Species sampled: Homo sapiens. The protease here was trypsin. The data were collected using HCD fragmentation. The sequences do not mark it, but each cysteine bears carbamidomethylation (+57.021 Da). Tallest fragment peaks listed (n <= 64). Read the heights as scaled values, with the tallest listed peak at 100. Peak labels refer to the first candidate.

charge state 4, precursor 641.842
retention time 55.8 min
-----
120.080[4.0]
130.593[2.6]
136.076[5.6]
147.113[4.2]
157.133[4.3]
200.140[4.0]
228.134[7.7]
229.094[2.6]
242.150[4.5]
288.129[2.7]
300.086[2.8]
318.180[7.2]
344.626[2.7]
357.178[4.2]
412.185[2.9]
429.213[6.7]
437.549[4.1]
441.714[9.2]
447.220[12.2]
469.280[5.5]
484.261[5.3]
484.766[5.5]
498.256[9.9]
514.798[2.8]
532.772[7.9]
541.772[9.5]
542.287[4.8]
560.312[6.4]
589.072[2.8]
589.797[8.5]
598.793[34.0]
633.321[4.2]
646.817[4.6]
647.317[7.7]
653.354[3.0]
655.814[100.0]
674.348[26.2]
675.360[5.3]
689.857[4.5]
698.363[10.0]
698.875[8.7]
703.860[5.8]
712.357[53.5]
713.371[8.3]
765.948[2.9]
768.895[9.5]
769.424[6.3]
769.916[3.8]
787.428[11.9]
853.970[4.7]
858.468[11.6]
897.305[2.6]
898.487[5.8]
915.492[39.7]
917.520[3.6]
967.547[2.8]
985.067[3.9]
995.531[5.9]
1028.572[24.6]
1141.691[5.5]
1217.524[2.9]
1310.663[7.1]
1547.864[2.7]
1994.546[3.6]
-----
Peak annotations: 147.113: y1 +K, 318.180: y3 +NG, 447.220: y4 +E, 674.348: y6 +NI, 787.428: y7 +I, 858.468: y8 +A, 915.492: y9 +G, 1028.572: y10 +I, 653.354: b5, 441.714: b7 2+ +DN, 498.256: b8 2+ +I, 541.772: b9 2+ +S, 598.793: b10 2+ +N, 655.814: b11 2+ +N, 437.549: b11 3+, 712.357: b12 2+ +L, 768.895: b13 2+ +L, 429.213: y4-H2O, 542.287: y5-H2O, 769.424: y7-H2O, 532.772: b9-H2O 2+, 646.817: b11-H2O 2+, 200.140: NI-CO internal, 228.134: NI internal, 229.094: NN internal, 242.150: IGA internal, 357.178: NIE internal, 120.080: F immonium
Match: (+42.01)-FRGHLDNISNNLLIGAINIENGK (99%)
Modifications: acetylation on the N-terminus; Elemental formula: C112H182N34O35; Theoretical neutral mass: 2563.3507 Da; Matched intensity: 71%; Source protein: Aconitate hydratase, mitochondrial (ACO2, Q99798); Taxon: Homo sapiens